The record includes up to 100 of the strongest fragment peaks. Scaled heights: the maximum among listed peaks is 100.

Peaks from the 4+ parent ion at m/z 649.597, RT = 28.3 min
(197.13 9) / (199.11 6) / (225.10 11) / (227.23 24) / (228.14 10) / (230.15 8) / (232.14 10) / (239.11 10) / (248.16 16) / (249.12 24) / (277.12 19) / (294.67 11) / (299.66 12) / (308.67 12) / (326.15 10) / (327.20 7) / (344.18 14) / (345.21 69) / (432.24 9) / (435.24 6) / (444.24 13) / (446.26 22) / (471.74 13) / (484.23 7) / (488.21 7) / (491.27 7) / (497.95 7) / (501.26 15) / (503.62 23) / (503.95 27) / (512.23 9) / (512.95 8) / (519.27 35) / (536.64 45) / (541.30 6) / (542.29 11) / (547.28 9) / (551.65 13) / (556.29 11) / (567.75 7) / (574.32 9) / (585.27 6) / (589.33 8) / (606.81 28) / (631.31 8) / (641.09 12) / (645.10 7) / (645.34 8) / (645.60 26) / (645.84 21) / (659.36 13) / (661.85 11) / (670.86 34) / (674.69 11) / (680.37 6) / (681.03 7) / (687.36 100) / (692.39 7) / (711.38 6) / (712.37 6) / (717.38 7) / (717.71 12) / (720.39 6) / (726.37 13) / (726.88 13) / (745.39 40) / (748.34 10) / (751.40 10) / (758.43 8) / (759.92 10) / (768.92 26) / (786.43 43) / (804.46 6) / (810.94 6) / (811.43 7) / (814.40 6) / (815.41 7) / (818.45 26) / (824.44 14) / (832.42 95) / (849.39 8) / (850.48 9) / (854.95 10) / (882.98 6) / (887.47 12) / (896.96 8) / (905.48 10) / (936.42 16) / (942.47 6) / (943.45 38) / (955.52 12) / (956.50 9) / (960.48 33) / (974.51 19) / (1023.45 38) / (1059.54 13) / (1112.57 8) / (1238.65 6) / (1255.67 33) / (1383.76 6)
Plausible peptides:
  RFQSPAVTSHTKPVVQSGNQTPTK | 99%
Elemental formula: C112H183N35O36
Calculated monoisotopic mass: 2594.3565 Da
Share of listed intensity explained: 66%
Bond coverage: 18 of 23
From protein: Wu:fi42e03 (wu:fi42e03, F1QPC7)
Residues: 499-522
Species: Danio rerio
Residues whose order the peaks leave open: R1-Q3, P13-V14, G18-N19, T23-K24
Peak identities: internal PV 197.13 | internal TP 199.11 | internal SH 225.10 | internal VQ 228.14 | y2-H2O 230.15 | internal HT 239.11 | y2 248.16 | b5-H2O²⁺ 299.66 | b5²⁺ 308.67 | internal TSH 326.15 | y3-H2O 327.20 | b6²⁺ 344.18 | y3 345.21 | b3 432.24 | b8-H2O²⁺ 435.24 | b8²⁺ 444.24 | y4 446.26 | y9-H2O²⁺ 471.74 | a4 491.27 | b4-H2O 501.26 | b14³⁺ 512.95 | b4 519.27 | y15³⁺ 541.30 | b10-H2O²⁺ 547.28 | b10²⁺ 556.29 | y5 574.32 | b11²⁺ 606.81 | precursor-H2O⁴⁺ 645.10 | precursor-NH3⁴⁺ 645.34 | a6 659.36 | b12-H2O²⁺ 661.85 | b12²⁺ 670.86 | b19³⁺ 674.69 | b6 687.36 | y13²⁺ 692.39 | b20³⁺ 717.38 | b20³⁺ 13C 717.71 | y7 745.39 | a7 758.43 | b14-H2O²⁺ 759.92 | b14²⁺ 768.92 | b7 786.43 | y15²⁺ 811.43 | b15²⁺ 818.45 | y8 832.42 | y16²⁺ 854.95 | b8 887.47 | y17-NH3²⁺ 896.96 | y17²⁺ 905.48 | y9-H2O 942.47 | y9-NH3 943.45 | b9-H2O 956.50 | y9 960.48 | b9 974.51 | y10 1059.54 | y12-NH3 1238.65 | y12 1255.67 | y13 1383.76

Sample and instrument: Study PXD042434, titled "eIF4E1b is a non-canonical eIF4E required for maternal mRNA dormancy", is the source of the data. Biological source: Danio rerio. Proteolysis: trypsin. For these spectra the fragmentation method was HCD.